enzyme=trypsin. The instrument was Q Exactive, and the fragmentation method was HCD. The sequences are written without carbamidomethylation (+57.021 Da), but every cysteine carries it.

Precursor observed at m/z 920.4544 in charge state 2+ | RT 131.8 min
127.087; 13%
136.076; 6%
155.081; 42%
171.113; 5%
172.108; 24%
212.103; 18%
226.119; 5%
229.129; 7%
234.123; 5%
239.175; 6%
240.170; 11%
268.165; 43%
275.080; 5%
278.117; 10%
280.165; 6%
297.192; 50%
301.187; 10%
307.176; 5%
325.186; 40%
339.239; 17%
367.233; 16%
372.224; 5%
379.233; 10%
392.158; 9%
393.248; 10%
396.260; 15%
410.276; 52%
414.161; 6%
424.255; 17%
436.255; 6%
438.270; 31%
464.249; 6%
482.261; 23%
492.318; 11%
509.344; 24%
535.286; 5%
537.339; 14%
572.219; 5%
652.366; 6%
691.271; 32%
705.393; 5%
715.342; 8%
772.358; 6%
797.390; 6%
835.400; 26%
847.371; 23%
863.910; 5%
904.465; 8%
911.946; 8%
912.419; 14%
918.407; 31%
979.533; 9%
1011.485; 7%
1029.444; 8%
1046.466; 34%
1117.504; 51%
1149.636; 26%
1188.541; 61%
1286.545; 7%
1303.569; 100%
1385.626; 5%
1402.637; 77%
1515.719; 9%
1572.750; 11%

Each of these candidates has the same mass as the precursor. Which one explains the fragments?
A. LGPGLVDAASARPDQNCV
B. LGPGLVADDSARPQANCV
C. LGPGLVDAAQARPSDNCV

Best fit: C
b and y ions matched: 17 for A, 14 for B and 21 for C.

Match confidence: almost certain, 99%
Fragment matches: 127.087 (internal GP-CO), 155.081 (internal GP), 171.113 (b2), 212.103 (internal GPG), 240.170 (a3), 268.165 (b3), 275.080 (internal NC), 278.117 (y2), 297.192 (a4), 307.176 (b4-H2O), 325.186 (b4), 367.233 (internal PGLV), 392.158 (y3), 410.276 (a5), 414.161 (internal PSDN), 438.270 (b5), 482.261 (internal PGLVD), 509.344 (a6), 537.339 (b6), 652.366 (b7), 691.271 (y6), 705.393 (b8-H2O), 835.400 (y16²⁺), 847.371 (y7), 863.910 (y17²⁺), 911.946 (p-NH3²⁺), 918.407 (y8), 1029.444 (y9-NH3), 1046.466 (y9), 1117.504 (y10), 1149.636 (b12), 1188.541 (y11), 1286.545 (y12-NH3), 1303.569 (y12), 1402.637 (y13), 1515.719 (y14), 1572.750 (y15)